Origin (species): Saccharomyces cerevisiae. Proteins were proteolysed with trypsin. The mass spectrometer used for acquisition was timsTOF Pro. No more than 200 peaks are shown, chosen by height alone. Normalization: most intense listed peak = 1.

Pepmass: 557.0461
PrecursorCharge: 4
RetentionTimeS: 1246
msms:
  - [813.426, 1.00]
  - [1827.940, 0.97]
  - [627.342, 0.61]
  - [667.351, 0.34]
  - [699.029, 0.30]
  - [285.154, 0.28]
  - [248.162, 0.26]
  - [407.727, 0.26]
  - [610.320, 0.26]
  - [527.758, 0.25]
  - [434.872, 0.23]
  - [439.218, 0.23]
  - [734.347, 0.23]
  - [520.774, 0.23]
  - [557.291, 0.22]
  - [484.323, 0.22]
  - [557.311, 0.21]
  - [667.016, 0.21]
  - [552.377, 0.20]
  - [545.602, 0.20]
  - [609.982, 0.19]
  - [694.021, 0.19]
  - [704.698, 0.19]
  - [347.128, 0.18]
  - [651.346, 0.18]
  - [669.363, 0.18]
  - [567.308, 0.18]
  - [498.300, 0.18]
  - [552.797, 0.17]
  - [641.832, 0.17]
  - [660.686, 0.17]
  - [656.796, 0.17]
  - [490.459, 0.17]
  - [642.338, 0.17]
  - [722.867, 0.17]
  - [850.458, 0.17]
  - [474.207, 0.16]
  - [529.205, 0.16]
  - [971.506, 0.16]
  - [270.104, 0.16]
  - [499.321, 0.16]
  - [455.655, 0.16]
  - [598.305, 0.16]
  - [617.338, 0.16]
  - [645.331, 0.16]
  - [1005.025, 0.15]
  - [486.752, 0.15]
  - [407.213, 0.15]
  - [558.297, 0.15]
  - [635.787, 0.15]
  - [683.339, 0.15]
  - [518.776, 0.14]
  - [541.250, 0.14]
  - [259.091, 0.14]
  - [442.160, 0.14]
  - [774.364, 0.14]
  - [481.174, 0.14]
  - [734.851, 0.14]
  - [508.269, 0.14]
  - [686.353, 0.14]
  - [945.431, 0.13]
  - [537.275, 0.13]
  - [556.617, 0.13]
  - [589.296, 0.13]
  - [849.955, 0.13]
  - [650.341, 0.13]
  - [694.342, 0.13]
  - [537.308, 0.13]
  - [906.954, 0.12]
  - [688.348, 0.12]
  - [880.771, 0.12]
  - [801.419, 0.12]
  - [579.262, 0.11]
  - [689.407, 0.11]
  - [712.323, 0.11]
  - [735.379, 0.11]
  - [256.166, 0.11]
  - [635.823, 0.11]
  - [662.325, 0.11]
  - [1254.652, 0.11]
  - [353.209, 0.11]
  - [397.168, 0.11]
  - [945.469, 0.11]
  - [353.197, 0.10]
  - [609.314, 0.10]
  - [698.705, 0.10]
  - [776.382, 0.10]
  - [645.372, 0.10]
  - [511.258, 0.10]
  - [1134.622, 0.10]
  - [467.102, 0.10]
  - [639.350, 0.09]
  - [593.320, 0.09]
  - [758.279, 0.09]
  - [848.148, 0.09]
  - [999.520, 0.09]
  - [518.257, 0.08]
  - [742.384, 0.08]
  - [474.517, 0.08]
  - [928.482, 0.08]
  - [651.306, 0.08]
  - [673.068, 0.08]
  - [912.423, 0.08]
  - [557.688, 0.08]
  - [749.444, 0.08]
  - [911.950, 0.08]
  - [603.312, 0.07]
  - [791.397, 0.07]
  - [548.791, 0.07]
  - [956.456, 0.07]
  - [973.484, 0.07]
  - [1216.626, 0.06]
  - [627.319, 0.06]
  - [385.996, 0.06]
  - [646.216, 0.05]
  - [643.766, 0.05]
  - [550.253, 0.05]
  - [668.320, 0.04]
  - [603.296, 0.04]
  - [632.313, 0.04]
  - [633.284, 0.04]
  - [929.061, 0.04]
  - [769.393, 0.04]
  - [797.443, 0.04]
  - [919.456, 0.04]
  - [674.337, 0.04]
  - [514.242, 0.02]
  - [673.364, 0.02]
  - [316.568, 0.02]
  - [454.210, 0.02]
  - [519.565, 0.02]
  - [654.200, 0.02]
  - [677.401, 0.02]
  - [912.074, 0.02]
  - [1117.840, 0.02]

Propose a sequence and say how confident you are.
INGIEVRPYEQIWEHLTK (0.99)

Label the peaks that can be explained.
248.162 y2, 285.154 b3, 407.213 y6 2+, 498.300 y4, 518.776 y8-H2O 2+, 552.797 prec-NH3 4+, 609.314 b6-NH3, 609.982 y14 3+, 610.320 y5-NH3, 627.342 y5, 641.832 b11-NH3 2+, 642.338 b11-NH3 2+ isotope, 650.341 b11 2+, 704.698 y17 3+, 791.397 b13-NH3 2+, 813.426 y6, 849.955 y13 2+, 850.458 y13 2+ isotope, 999.520 y16 2+, 1827.940 y14

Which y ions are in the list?
y2, y4, y5, y6, y13, y14, y16 and y17.

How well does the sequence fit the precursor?
The deviation from the calculated m/z of 557.0483 is -3.9 ppm.

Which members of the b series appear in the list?
b3 and b11.